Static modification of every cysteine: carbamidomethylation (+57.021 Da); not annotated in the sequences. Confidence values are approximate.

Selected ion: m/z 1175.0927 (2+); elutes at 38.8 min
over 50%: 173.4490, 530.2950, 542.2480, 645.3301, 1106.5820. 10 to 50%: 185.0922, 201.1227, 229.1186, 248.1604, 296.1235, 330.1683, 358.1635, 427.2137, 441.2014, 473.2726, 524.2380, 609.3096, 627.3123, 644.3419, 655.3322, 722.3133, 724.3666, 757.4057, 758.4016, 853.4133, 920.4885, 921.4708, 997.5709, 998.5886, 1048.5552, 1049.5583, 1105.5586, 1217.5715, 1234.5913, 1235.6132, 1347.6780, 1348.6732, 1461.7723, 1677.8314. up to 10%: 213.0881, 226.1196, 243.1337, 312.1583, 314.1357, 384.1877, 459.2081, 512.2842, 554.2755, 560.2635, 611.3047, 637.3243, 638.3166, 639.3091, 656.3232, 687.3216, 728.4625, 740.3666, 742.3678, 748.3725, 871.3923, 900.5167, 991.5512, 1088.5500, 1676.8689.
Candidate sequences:
#1 DIETTISEILEGGAYINGPQTK (confidence 99%)
Backbone bonds with an ion: 15 of 21 | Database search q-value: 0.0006 | Observed mass: 2348.171 Da
Fragment ions:
201.12	a2
226.12	internal PQ
229.12	b2
243.13	internal IE
248.16	y2
330.17	a3
358.16	b3
384.19	internal GPQT
441.20	b4-H2O
459.21	b4
473.27	y4
512.28	y5-H2O
530.30	y5
542.25	b5-H2O
560.26	b5
627.31	y6-NH3
644.34	y6
655.33	b6-H2O
742.37	b7-H2O
757.41	y7
871.39	b8-H2O
920.49	y8
1048.56	y10
1049.56	y10 isotope
1088.55	y11-NH3
1105.56	y11
1217.57	y12-NH3
1234.59	y12
1347.68	y13
1348.67	y13 isotope
1676.87	y16

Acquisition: Sample species: Fusobacterium nucleatum subsp. nucleatum ATCC 23726. Sample details: strain: ATCC 23726. Protease for the digest: trypsin. Acquired on Orbitrap Fusion with HCD.